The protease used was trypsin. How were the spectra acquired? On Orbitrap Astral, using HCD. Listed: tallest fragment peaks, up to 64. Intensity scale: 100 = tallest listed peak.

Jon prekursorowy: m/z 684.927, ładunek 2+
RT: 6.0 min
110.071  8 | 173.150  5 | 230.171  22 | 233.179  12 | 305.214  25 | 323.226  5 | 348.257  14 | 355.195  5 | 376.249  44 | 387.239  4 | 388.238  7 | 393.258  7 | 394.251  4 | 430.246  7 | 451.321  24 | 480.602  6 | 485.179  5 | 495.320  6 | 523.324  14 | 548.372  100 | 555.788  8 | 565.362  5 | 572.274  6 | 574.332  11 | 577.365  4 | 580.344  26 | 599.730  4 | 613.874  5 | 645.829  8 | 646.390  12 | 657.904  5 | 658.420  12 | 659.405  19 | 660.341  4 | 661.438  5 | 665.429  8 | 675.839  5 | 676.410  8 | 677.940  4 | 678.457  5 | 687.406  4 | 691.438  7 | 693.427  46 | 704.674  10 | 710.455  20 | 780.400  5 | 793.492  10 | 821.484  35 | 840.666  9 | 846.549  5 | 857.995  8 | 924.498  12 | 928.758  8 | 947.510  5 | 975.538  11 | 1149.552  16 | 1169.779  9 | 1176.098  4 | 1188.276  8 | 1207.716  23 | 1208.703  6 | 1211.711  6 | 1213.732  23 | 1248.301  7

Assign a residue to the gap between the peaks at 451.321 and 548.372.
The gap is 97.051, which matches proline (P), residue mass 97.053.

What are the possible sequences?
[+304.2071]-AFGLQPK[+304.2071] (confidence 99%)

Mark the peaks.
548.37 is y2 | 693.43 is b4 | 376.25 is b1 | 821.48 is b5 | 580.34 is b3 | 305.21 is tag ion | 451.32 is y1 | 659.41 is y3-NH3 | 348.26 is a1 | 523.32 is b2 | 658.42 is y3-H2O | 793.49 is a5 | 665.43 is a4 | 676.41 is p-NH3++ | 495.32 is a2 | 846.55 is y5

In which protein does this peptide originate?
Dysferlin (DYSF, O75923), residues 1587 to 1593.

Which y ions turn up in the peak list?
y1, y2 and y5.

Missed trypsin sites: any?
None present.